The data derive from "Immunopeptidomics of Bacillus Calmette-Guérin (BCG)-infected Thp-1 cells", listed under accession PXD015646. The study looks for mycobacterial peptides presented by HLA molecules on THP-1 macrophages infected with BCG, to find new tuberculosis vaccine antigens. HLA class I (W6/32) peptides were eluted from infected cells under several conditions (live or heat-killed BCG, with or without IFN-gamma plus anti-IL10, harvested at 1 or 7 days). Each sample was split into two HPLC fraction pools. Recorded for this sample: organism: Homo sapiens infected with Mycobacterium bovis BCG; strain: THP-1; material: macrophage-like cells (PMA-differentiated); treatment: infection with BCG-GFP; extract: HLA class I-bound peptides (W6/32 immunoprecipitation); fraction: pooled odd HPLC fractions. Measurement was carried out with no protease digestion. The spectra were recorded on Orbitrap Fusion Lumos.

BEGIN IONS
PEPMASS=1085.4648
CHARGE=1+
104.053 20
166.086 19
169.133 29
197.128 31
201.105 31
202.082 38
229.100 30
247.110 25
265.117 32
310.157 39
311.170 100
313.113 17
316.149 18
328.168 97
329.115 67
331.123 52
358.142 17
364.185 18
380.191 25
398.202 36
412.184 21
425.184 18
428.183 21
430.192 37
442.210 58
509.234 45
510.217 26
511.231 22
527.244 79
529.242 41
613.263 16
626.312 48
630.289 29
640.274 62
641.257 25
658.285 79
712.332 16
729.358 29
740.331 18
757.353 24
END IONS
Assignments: 329.115 y2 +M(+15.99)Y, 428.183 y3 +V, 229.100 b2 +MP, 328.168 b3 +V, 442.210 b4 +N, 529.242 b5 +S, 658.285 b6 +E, 757.353 b7 +V, 265.117 y2-CH4SO, 364.185 y3-CH4SO, 425.184 b4-NH3, 511.231 b5-H2O, 640.274 b6-H2O, 641.257 b6-NH3, 740.331 b7-NH3, 201.105 a2, 630.289 a6, 729.358 a7, 169.133 int PV-CO, 197.128 int PV, 202.082 int NS, 247.110 int VM(+15.99), 311.170 int PVN, 313.113 int NSE-H2O, 316.149 int SEV, 331.123 int NSE, 398.202 int PVNS, 430.192 int VNSE, 527.244 int PVNSE, 626.312 int PVNSEV, 104.053 M immonium
Candidates, best first:
* MPVNSEVM(+15.99)Y, 99%
Calculated mass: 1084.4569 Da; Mass error: +0.6 ppm; Cleavages seen: 6 of 8; Protein match: Kinetochore protein Nuf2 (NUF2, Q9BZD4); Protein positions: 67-75